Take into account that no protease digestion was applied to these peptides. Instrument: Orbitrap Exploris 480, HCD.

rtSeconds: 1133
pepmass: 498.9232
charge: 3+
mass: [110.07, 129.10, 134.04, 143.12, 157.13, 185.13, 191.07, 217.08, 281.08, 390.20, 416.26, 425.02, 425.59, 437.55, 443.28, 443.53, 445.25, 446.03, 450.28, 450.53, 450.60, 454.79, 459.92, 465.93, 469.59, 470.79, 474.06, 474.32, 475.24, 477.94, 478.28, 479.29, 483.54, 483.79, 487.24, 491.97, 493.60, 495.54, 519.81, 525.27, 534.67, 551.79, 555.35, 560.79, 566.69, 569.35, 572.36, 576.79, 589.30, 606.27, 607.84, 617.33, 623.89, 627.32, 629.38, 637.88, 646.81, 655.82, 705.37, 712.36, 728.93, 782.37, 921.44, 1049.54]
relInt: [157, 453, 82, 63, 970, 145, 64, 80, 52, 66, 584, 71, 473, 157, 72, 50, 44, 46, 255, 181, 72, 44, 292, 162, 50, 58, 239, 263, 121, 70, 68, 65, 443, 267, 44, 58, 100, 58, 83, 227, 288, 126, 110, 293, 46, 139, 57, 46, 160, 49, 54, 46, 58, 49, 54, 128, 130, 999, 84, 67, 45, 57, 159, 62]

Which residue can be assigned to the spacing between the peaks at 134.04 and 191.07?
A residue mass of 57.02, that of glycine (G), matches the observed gap of 57.03.

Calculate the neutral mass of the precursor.
1493.748 Da = 3 × (m/z − 1.00728).

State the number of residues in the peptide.
Residue count: 14.

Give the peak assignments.
134.04 y_1 +D, 191.07 y_2 +G, 390.20 y_4 +KA, 606.27 y_6 +SE, 576.79 y_10++, 627.32 y_11++ +T, 655.82 y_12++ +G, 437.55 y_12+++, 712.36 y_13++ +I, 185.13 b_2 +AI, 445.25 b_8++, 617.33 b_11++ +SEK, 646.81 y_12-H2O++, 157.13 a_2

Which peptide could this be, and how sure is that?
1. AIGTKRFDSEKAGD 0.99